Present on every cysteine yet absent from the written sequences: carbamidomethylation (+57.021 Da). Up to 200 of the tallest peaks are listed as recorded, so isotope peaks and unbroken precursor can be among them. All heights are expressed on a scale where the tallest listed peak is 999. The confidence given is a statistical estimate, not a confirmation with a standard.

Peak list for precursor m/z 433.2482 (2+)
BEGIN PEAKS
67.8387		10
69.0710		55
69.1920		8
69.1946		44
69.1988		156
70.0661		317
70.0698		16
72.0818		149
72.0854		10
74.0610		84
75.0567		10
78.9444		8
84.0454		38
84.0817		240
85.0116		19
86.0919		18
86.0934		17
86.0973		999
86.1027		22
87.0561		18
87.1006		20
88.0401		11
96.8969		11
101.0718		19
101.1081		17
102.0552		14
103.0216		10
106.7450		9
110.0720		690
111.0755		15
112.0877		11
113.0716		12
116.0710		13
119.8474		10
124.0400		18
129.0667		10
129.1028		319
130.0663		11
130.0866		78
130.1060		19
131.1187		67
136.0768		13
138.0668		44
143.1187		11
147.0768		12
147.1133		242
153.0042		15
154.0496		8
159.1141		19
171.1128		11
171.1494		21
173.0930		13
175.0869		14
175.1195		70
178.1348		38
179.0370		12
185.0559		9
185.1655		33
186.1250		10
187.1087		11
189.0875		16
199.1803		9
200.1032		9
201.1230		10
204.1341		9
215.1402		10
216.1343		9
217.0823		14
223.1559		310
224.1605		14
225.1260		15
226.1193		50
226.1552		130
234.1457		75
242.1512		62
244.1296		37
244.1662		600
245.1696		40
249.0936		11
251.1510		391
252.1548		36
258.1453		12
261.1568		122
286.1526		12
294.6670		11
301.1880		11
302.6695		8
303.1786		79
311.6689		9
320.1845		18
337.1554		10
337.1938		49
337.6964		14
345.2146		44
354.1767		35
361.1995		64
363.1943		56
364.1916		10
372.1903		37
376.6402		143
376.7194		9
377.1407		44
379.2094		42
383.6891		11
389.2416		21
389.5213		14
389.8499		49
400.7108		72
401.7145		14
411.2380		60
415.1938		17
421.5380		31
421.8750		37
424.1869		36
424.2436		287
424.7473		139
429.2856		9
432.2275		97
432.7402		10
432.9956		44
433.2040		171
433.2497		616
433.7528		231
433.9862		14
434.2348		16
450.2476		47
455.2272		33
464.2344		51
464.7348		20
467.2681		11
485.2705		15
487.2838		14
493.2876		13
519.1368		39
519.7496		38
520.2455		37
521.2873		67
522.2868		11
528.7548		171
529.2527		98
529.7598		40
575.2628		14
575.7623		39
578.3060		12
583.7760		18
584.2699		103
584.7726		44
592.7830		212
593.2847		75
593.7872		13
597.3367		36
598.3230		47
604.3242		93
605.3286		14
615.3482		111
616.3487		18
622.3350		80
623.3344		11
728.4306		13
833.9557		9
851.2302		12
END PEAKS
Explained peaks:
y1: 147.11
y2: 244.17
y3: 345.21
y6: 615.35
y7: 728.43
b2: 251.15
b3: 379.21
b4: 450.25
b5: 521.29
b6: 622.34
b6^2+: 311.67
y1-H2O: 129.10
y1-NH3: 130.09
y2-H2O: 226.16
y6-H2O: 597.34
y6-NH3: 598.32
b3-H2O: 361.20
b6-H2O: 604.32
a2: 223.16
a5: 493.29
p-H2O^2+: 424.24
p^2+: 433.25
internal AT: 173.09
internal QA: 200.10
internal AAT-H2O: 226.12
internal LQ: 242.15
internal AAT: 244.13
internal QAAT: 372.19
P immonium: 70.07
T immonium: 74.06
Q-NH3 immonium: 84.05
K-NH3 immonium: 84.08
L/I immonium: 86.10
Q immonium: 101.07
K immonium: 101.11
H immonium: 110.07
L/I immonium isotope: 87.10
H immonium isotope: 111.08
y1-H2O isotope: 130.11
a2 isotope: 224.16
y2 isotope: 245.17
b2 isotope: 252.15
p-H2O^2+ isotope: 424.75
p^2+ isotope: 433.75
b5 isotope: 522.29
b6-H2O isotope: 605.33
y6 isotope: 616.35
b6 isotope: 623.33
Best hit: HLQAATPK
Match confidence: 0.99
Modifications: none | Elemental formula: C38H64N12O11 | Cleavages seen: 7 of 7 | Organism: Mus musculus | Neutral mass: 864.482 Da | Order taken from the database: none

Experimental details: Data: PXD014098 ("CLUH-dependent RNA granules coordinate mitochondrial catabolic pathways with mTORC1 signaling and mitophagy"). Sample source (organism): Mus musculus. Sample details: material: primary hepatocytes; genotype: liver-specific Cluh knockout. Protein cleavage by trypsin. MS instrument: Q Exactive | fragmentation: HCD.